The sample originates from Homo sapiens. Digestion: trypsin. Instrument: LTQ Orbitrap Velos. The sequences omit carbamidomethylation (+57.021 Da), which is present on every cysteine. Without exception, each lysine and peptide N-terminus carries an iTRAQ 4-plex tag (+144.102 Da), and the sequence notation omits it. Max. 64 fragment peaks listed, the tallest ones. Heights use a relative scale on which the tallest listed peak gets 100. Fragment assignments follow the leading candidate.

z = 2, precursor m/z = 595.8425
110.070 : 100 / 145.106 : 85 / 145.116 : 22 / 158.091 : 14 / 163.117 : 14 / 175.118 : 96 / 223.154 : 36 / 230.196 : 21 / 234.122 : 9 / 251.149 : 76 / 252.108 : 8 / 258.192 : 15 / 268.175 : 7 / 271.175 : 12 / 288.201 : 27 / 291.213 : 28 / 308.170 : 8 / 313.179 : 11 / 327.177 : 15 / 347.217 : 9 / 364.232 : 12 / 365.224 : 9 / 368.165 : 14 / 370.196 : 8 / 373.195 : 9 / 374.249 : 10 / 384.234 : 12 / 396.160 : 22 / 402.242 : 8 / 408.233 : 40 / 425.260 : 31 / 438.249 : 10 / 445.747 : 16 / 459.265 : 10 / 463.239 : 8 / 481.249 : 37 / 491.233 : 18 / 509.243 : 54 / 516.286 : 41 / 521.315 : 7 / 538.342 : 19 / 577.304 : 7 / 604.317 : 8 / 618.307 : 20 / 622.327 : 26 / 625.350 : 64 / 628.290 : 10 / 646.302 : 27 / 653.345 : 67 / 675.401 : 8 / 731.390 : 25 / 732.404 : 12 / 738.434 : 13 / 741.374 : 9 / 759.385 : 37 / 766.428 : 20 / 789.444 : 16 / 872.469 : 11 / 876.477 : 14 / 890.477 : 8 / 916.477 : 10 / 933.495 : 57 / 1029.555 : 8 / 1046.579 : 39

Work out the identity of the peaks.
175.118,y1 +R
288.201,y2 +L
425.260,y3 +H
538.342,y4 +L
675.401,y5 +H
789.444,y7 +GG
876.477,y8 +S
933.495,y9 +G
258.192,b1 +L
402.242,b3 +GS
459.265,b4 +G
516.286,b5 +G
653.345,b6 +H
327.177,b6²⁺
766.428,b7 +L
158.091,y1-NH3
271.175,y2-NH3
408.233,y3-NH3
521.315,y4-NH3
916.477,y9-NH3
384.234,b3-H2O
230.196,a1
374.249,a3
625.350,a6
738.434,a7
223.154,internal HL-CO
251.149,internal HL
252.108,internal GGH
308.170,internal GHL
364.232,internal LHL
110.070,H immonium
145.106,cleaved tag

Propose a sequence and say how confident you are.
LGSGGHLHLR
Conf.: firm
Alternatives: none

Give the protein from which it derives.
Growth/differentiation factor 15 (GDF15, Q99988), residues 95 to 104.

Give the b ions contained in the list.
b1, b3, b4, b5, b6 and b7.

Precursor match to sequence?
Using the theoretical m/z of 595.8474, one obtains an error of -8.2 ppm.

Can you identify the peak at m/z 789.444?
m/z 789.444 is y7: the last 7 residues (GGHLHLR), charge 1+.